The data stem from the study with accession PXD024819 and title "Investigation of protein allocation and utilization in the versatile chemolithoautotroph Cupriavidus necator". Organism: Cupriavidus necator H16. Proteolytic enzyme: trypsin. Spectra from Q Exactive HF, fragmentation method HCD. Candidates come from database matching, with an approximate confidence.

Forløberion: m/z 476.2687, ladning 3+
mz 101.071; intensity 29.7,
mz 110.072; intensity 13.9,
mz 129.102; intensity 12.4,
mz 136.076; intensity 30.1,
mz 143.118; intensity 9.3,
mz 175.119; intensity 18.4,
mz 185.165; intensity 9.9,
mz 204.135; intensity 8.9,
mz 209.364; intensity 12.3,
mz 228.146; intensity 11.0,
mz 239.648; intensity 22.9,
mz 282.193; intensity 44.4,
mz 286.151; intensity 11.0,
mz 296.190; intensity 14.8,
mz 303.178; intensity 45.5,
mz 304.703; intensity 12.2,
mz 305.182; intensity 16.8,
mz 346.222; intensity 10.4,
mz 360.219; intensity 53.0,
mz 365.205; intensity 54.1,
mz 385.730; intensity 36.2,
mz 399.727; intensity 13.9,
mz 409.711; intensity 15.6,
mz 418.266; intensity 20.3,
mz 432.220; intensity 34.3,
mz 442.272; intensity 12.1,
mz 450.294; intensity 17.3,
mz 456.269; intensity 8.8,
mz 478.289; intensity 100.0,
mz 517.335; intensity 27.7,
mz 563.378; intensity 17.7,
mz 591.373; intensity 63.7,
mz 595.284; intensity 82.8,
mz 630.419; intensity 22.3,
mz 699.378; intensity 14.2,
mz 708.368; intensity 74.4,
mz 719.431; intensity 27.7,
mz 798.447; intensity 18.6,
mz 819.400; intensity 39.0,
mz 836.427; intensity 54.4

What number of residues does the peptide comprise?
It has 11 residues.

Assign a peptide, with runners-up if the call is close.
ARHLIQLYEQR
P(correct): 99%

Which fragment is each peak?
- b4, 478.29
- y4, 595.28
- y5, 708.37
- b5, 591.37
- y6, 836.43
- b3, 365.21
- b6++, 360.22
- y2, 303.18
- y6-NH3, 819.40
- y3, 432.22
- imm(Y), 136.08
- imm(Q), 101.07
- b6, 719.43
- b4++, 239.65
- y1, 175.12
- a5, 563.38
- a4, 450.29
- y6-H2O++, 409.71
- b5++, 296.19
- imm(H), 110.07
- y2-NH3, 286.15
- b2, 228.15
Likely interfering peptide: IRKGDEVIVLTGK, charge 3, m/z 476.62; its peaks: y2 204.14, y3 305.18, y4 418.27, y5 517.34, y6 630.42, b6 699.38, b7 798.45